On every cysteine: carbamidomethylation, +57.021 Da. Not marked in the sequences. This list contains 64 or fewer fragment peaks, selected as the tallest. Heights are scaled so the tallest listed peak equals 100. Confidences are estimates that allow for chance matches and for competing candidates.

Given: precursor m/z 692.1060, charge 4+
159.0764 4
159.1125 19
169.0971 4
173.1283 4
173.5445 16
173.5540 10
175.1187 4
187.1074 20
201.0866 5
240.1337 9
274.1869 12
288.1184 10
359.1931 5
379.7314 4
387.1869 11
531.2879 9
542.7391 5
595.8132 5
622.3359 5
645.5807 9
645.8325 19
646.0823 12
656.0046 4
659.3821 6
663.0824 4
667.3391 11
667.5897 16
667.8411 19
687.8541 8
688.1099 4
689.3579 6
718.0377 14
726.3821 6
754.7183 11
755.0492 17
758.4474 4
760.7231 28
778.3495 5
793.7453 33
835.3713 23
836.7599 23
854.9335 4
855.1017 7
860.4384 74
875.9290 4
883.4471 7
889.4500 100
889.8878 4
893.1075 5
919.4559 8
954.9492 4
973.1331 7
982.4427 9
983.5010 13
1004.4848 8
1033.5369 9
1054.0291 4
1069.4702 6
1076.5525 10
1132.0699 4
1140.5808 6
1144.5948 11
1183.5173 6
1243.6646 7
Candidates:
#1 VSAEVQSVKEEQAHVEQEVKQEVR - 0.99
Modified residues: none; Molecular formula: C116H193N35O43; Share of listed intensity explained: 77%; Backbone bonds with an ion: 18 of 23; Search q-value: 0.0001; Organism: Mus musculus; Precursor neutral mass: 2764.395 Da
Fragment matches: 159.0764 int(SA) | 159.1125 a2 | 169.0971 b2-H2O | 175.1187 y1 | 187.1074 b2 | 201.0866 int(AE) | 240.1337 b3-H2O | 274.1869 y2 | 288.1184 int(SAE) | 359.1931 a4 | 379.7314 y6++ | 387.1869 b4 | 531.2879 y4 | 622.3359 y10++ | 645.5807 y22++++ | 645.8325 y22++++ isotope | 646.0823 y22++++ 2nd isotope | 656.0046 y16+++ | 659.3821 y5 | 667.3391 y23++++ | 667.5897 y23++++ isotope | 667.8411 y23++++ 2nd isotope | 687.8541 precursor-NH3++++ | 688.1099 precursor-NH3++++ isotope | 718.0377 y18+++ | 726.3821 y12++ | 758.4474 y6 | 760.7231 y19+++ | 793.7453 y20+++ | 836.7599 y21+++ | 854.9335 y14++ | 860.4384 y22+++ | 875.9290 b16++ | 889.4500 y23+++ | 919.4559 y15++ | 983.5010 y16++ | 1004.4848 b18++ | 1076.5525 y18++ | 1132.0699 y19-NH3++ | 1140.5808 y19++ | 1144.5948 y9 | 1243.6646 y10

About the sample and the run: Sample from Mus musculus. Conditions of this sample: material: macrophage protein extract; treatment: LPS stimulation overnight; dose: 500 ng/ml LPS; extract: immunoprecipitation with biotinylated monoclonal antibody. For digestion, trypsin was used. MS/MS on Orbitrap Fusion Lumos, fragmentation by HCD.